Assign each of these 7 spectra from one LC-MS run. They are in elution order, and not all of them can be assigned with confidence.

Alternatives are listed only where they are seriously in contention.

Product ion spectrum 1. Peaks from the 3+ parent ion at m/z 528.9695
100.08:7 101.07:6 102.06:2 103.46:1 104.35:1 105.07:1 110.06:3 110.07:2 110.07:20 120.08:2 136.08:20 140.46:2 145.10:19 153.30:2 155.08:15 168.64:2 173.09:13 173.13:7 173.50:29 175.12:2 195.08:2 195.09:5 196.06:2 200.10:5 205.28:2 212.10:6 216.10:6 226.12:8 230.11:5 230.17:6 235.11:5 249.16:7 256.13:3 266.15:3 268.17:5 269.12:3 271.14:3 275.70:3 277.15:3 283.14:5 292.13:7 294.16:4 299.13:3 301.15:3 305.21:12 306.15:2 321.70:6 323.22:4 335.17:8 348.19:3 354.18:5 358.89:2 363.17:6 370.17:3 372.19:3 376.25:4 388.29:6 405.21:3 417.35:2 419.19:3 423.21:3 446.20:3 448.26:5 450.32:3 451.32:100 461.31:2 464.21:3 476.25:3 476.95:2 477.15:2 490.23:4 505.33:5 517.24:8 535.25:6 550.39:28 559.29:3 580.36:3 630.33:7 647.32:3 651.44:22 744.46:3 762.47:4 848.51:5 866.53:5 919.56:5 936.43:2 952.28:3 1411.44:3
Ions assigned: 451.32 y1 +K(tmtpro); 550.39 y2 +V; 275.70 y2^2; 651.44 y3 +T; 866.53 y5 +SQ; 173.09 b2 +AT; 301.15 b4 +AG; 372.19 b5 +A; 535.25 b6 +Y; 762.47 y4-NH3; 848.51 y5-H2O; 919.56 y6-H2O; 155.08 b2-H2O; 226.12 b3-H2O; 283.14 b4-H2O; 354.18 b5-H2O; 517.24 b6-H2O; 630.33 b7-H2O; 145.10 a2; 200.10 internal AGA; 212.10 internal QT-H2O; 216.10 internal SQ; 230.11 internal QT; 235.11 internal AY; 249.16 internal YI-CO; 277.15 internal YI; 292.13 internal GAY; 348.19 internal AYI; 363.17 internal AGAY; 405.21 internal GAYI; 101.07 immonium Q; 136.08 immonium Y; 305.21 intact tag
Candidate: ATAGAYIASQTVK(tmtpro) (almost certain)
Molecular formula: C64[13C]7H118N16[15N]2O22
Share of listed intensity explained: 62%

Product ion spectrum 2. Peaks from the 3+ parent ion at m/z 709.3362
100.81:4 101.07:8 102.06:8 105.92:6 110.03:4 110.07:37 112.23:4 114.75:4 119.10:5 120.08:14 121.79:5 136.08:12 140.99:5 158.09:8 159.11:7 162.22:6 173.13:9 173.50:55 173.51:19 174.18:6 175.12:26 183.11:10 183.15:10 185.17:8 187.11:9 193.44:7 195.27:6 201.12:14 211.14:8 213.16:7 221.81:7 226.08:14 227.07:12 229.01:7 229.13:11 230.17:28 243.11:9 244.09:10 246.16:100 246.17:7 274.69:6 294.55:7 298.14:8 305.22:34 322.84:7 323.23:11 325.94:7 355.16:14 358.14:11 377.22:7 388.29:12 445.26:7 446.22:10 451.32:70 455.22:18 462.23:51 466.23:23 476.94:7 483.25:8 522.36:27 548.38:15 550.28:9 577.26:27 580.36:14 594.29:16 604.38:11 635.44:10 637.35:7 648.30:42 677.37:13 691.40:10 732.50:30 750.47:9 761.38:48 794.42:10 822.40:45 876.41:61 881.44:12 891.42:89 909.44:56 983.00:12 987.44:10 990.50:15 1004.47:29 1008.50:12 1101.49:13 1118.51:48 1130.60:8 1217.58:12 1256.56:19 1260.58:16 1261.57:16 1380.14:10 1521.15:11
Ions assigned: 175.12 y1 +R; 246.16 y2 +A; 462.23 y4 +TD; 577.26 y5 +D; 648.30 y6 +A; 761.38 y7 +L; 876.41 y8 +D; 1004.47 y9 +Q; 1118.51 y10 +N; 1217.58 y11 +V; 594.29 b2 +(tmtpro)-C(cam)Q(deam); 822.40 b4 +DL; 909.44 b5 +S; 1008.50 b6 +V; 158.09 y1-NH3; 229.13 y2-NH3; 987.44 y9-NH3; 1101.49 y10-NH3; 891.42 b5-H2O; 990.50 b6-H2O; 881.44 a5; 159.11 internal SV-CO; 173.13 internal LS-CO; 183.11 internal LS-H2O; 187.11 internal SV; 201.12 internal LS; 243.11 internal NQ; 244.09 internal QD; 358.14 internal NQD; 101.07 immonium Q; 305.22 intact tag
Candidate: (tmtpro)-C(cam)Q(deam)DLSVNQDLADTDAR (almost certain)
Molecular formula: C79[13C]7H141N23[15N]2O35S
Share of listed intensity explained: 52%

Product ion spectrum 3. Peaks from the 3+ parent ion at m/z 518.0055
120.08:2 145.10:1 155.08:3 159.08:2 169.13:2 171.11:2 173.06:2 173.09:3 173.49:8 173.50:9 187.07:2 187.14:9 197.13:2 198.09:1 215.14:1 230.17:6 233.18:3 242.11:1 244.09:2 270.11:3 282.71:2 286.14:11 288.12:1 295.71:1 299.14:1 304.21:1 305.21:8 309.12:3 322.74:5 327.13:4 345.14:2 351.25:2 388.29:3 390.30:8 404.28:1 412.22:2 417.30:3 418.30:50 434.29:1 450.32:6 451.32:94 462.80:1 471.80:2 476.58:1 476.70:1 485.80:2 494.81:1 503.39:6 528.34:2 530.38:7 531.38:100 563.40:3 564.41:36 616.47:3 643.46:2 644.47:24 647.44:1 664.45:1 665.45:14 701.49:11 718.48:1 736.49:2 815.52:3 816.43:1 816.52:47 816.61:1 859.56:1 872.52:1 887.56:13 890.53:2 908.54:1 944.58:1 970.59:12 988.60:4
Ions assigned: 451.32 y1 +K(tmtpro); 564.41 y2 +L; 282.71 y2^2; 665.45 y3 +T; 736.49 y4 +A; 908.54 y6 +GD; 418.30 b1 +(tmtpro)-L; 531.38 b2 +I; 644.47 b3 +I; 701.49 b4 +G; 816.52 b5 +D; 887.56 b6 +A; 988.60 b7 +T; 434.29 y1-NH3; 647.44 y3-H2O; 718.48 y4-H2O; 890.53 y6-H2O; 970.59 b7-H2O; 390.30 a1; 503.39 a2; 616.47 a3; 859.56 a6; 145.10 internal AT-CO; 155.08 internal AT-H2O; 159.08 internal DA-CO; 171.11 internal IG; 173.06 internal GD; 173.09 internal AT; 187.07 internal DA; 187.14 internal TL-CO; 197.13 internal TL-H2O; 215.14 internal TL; 244.09 internal GDA; 270.11 internal DAT-H2O; 286.14 internal IGD; 288.12 internal DAT; 345.14 internal GDAT; 305.21 intact tag
Candidate: (tmtpro)-LIIGDATLK(tmtpro) (almost certain)
Molecular formula: C59[13C]14H128N12[15N]4O19
Share of listed intensity explained: 83%

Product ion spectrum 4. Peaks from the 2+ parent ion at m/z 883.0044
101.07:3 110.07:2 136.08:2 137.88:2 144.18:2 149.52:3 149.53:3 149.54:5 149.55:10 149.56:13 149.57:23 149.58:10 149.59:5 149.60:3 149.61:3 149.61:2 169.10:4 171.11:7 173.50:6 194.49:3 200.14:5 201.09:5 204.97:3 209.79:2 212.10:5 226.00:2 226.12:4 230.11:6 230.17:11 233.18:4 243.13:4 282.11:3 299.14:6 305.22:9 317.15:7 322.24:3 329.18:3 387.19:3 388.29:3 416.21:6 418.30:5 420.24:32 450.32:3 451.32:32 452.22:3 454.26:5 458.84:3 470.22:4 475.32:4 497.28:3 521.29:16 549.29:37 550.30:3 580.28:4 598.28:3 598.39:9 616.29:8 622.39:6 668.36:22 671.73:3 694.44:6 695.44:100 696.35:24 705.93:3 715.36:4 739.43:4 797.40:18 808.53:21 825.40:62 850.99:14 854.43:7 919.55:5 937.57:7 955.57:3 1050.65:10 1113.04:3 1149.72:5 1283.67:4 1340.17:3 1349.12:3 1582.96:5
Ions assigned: 451.32 y1 +K(tmtpro); 598.39 y2 +F; 695.44 y3 +P; 808.53 y4 +L; 937.57 y5 +E; 1050.65 y6 +L; 1149.72 y7 +V; 171.11 b2 +VA; 387.19 b4 +ES; 616.29 b6 +TQ; 715.36 b7 +V; 919.55 y5-H2O; 470.22 b5-H2O; 598.28 b6-H2O; 299.14 internal STQ-H2O; 317.15 internal STQ; 329.18 internal TQV; 416.21 internal STQV; 101.07 immonium Q; 305.22 intact tag
Candidate: VAESTQVLELPFK(tmtpro) (almost certain)
Molecular formula: C75[13C]7H134N16[15N]2O24
Share of listed intensity explained: 35%

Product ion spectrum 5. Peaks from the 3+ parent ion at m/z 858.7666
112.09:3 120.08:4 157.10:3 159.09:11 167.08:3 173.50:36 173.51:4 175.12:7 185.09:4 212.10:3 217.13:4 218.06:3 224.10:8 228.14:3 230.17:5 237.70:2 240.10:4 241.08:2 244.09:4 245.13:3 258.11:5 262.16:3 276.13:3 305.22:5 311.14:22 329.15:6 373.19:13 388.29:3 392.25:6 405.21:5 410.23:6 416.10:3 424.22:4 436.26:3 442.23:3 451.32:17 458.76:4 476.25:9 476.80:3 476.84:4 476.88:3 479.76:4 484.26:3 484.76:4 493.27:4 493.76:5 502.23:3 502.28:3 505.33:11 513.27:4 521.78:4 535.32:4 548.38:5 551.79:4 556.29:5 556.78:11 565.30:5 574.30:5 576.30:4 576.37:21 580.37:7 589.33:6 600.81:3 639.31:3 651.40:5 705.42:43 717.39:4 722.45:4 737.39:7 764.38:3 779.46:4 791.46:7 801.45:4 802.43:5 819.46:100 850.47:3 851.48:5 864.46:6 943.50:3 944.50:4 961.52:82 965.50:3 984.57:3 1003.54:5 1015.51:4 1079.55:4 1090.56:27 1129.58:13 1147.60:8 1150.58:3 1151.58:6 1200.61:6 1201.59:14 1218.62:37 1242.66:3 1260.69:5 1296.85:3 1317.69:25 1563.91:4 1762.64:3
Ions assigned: 451.32 y1 +K(tmtpro); 580.37 y2 +E; 651.40 y3 +A; 779.46 y4 +Q; 436.26 b1 +(tmtpro)-M; 535.32 b2 +V; 737.39 b4 +SD; 850.47 b5 +I; 965.50 b6 +N(deam); 1079.55 b7 +N; 1150.58 b8 +A; 159.09 immonium W; 305.22 intact tag
Candidate: (tmtpro)-MVSDIN(deam)NAWGC(cam)LEQAEK(tmtpro) (more likely than not) or (tmtpro)-MVSDINN(deam)AWGC(cam)LEQAEK(tmtpro) (less likely)

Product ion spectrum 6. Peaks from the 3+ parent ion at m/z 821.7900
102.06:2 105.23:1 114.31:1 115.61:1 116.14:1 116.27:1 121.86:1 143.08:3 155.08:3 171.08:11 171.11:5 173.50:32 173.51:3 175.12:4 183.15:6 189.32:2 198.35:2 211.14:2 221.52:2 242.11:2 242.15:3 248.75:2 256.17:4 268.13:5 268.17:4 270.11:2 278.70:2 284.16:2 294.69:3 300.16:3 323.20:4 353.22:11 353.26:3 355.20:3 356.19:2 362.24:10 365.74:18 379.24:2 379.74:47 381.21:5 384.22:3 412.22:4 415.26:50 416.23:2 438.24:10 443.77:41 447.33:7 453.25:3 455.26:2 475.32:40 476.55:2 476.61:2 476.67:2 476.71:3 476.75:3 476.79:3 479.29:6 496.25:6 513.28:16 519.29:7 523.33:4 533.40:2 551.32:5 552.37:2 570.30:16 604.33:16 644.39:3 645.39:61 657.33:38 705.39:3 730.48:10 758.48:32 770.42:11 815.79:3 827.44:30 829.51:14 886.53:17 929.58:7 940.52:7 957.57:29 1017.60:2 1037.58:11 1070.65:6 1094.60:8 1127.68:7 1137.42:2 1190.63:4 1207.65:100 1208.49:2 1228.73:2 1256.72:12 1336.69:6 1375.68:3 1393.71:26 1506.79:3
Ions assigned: 175.12 y1 +R; 416.23 y4 +P(ox)GA; 513.28 y5 +P; 570.30 y6 +G; 657.33 y7 +S; 770.42 y8 +I; 827.44 y9 +G; 940.52 y10 +L; 1037.58 y11 +P; 519.29 y11^2; 1094.60 y12 +G; 1207.65 y13 +P(ox); 604.33 y13^2; 1336.69 y14 +E; 1393.71 y15 +G; 1506.79 y16 +L; 362.24 b1 +(tmtpro)-G; 475.32 b2 +L; 645.39 b4 +P(ox)G; 758.48 b5 +I; 829.51 b6 +A; 886.53 b7 +G; 957.57 b8 +A; 1070.65 b9 +L; 1127.68 b10 +G; 1256.72 b11 +E; 496.25 y5-NH3; 1190.63 y13-NH3; 447.33 a2; 730.48 a5; 929.58 a8; 815.79 p-H2O^3; 143.08 internal P(ox)G-CO; 155.08 internal GP; 171.08 internal P(ox)G; 171.11 internal GI; 183.15 internal PL-CO; 211.14 internal PL; 242.11 internal SGP; 242.15 internal GIA; 268.13 internal P(ox)GP; 268.17 internal GPL; 284.16 internal LP(ox)G; 300.16 internal LGE; 355.20 internal P(ox)GIA; 381.21 internal P(ox)GPL; 412.22 internal P(ox)GIAG; 438.24 internal P(ox)GPLG; 551.32 internal P(ox)GPLGI; 102.06 immonium E
Candidate: (tmtpro)-GLP(ox)GIAGALGEP(ox)GPLGISGPP(ox)GAR (more likely than not)

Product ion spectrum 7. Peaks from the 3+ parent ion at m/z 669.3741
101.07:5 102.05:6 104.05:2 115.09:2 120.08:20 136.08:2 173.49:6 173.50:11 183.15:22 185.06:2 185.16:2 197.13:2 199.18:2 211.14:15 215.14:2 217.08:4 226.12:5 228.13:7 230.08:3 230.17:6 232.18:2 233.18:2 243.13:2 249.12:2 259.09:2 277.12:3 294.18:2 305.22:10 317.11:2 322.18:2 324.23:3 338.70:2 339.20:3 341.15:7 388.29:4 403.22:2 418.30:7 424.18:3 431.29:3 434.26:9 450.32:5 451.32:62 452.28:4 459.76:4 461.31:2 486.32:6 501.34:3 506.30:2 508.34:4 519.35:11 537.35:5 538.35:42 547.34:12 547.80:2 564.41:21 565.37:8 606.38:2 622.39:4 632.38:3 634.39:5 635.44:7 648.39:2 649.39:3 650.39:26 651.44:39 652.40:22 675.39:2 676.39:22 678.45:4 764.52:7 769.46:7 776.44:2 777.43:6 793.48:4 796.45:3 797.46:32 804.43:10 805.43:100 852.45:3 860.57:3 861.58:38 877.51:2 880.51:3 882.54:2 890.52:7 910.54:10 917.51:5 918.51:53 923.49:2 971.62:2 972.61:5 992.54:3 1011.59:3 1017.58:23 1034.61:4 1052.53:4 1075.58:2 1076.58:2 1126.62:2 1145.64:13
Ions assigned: 451.32 y1 +K(tmtpro); 564.41 y2 +I; 678.45 y3 +N; 793.48 y4 +N(deam); 880.51 y5 +S; 418.30 b1 +(tmtpro)-L; 519.35 b2 +T; 650.39 b3 +M; 797.46 b4 +F; 910.54 b5 +L; 1011.59 b6 +T; 1126.62 b7 +D; 776.44 y4-NH3; 501.34 b2-H2O; 632.38 b3-H2O; 622.39 a3; 769.46 a4; 882.54 a5; 317.11 internal SN(deam)N; 104.05 immonium M; 120.08 immonium F; 305.22 intact tag
Candidate: (tmtpro)-LTMFLTDSN(deam)NIK(tmtpro) (highly likely)
Molecular formula: C77[13C]14H150N16[15N]4O27S
Share of listed intensity explained: 27%

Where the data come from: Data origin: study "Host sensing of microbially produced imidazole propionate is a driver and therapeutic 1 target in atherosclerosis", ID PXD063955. Organism: Mus musculus. Proteolysis: trypsin. Precursors were fragmented using HCD; instrument: Orbitrap Fusion.